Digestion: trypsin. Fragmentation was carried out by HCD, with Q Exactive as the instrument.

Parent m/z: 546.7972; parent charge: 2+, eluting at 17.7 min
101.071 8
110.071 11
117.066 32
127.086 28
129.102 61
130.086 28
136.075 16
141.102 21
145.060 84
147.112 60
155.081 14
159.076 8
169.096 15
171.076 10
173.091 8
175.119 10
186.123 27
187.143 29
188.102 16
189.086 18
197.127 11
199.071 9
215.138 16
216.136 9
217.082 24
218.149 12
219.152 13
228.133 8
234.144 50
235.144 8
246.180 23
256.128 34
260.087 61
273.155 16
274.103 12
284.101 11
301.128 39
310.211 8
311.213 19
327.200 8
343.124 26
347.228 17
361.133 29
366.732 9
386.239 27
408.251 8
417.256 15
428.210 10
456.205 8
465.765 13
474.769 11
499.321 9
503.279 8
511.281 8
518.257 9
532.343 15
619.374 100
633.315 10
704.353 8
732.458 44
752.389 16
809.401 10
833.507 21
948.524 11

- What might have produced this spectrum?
  SGDTLSK(+57.02)ISK
Estimated probability: 90%

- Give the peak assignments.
  619.374 -> y_5 | 145.060 -> b_2 | 129.102 -> y_1-H2O | 260.087 -> b_3 | 147.112 -> y_1 | 234.144 -> y_2 | 732.458 -> y_6 | 117.066 -> a_2 | 361.133 -> b_4 | 187.143 -> int(TL-CO) | 130.086 -> y_1-NH3 | 386.239 -> int(LSK(+57.02)) | 343.124 -> b_4-H2O | 217.082 -> int(DT) | 833.507 -> y_7 | 189.086 -> int(DT-CO) | 347.228 -> y_3 | 273.155 -> int(SK(+57.02)) | 215.138 -> int(TL) | 417.256 -> y_7 2+ | 532.343 -> y_4 | 465.765 -> y_8-H2O 2+ | 274.103 -> int(GDT) | 474.769 -> y_8 2+ | 948.524 -> y_8 | 197.127 -> int(TL-H2O) | 216.136 -> y_2-H2O | 366.732 -> y_6 2+ | 199.071 -> int(DT-H2O) | 499.321 -> int(LSK(+57.02)I) | 503.279 -> y_9 2+ | 408.251 -> y_7-H2O 2+ | 456.205 -> b_5-H2O

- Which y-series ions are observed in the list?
  y1, y2, y3, y4, y5, y6, y7, y8 and y9.